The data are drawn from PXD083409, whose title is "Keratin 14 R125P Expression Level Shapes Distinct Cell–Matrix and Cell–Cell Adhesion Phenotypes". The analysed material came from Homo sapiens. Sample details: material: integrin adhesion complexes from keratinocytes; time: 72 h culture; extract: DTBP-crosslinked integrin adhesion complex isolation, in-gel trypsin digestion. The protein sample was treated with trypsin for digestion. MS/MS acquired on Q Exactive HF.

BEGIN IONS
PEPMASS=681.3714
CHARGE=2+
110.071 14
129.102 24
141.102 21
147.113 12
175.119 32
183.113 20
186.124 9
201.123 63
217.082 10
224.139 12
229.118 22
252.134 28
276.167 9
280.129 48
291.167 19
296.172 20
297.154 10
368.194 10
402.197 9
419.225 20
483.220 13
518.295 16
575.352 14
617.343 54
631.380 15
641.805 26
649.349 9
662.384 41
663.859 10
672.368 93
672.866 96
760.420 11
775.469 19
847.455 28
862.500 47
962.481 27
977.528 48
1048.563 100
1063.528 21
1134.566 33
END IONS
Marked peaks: y10 = 1048.563, prec-NH3++ = 672.866, prec-H2O++ = 672.368, int. SL = 201.123, y11++ = 617.343, y9 = 977.528, y8 = 862.500, y6 = 662.384, y1 = 175.119, b2-H2O = 296.172, int. SL-H2O = 183.113, y7 = 775.469, y5 = 575.352, b4-NH3 = 483.220, b2-NH3 = 297.154, b3-NH3 = 368.194, y2 = 276.167
Proposed sequence: QK[Carbamidomethyl]ADSLSSLVTR (0.90)
PTMs: carbamidomethylation on K2
Molecular formula: C56H100N18O21
Calculated mass: 1360.7310 Da
Error: -2.1 ppm
Share of listed intensity explained: 61%
Cleavages seen: 9 of 11
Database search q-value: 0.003
Source protein: Laminin subunit gamma-2 (LAMC2, Q13753)
Stretches of unproven order: S8-V10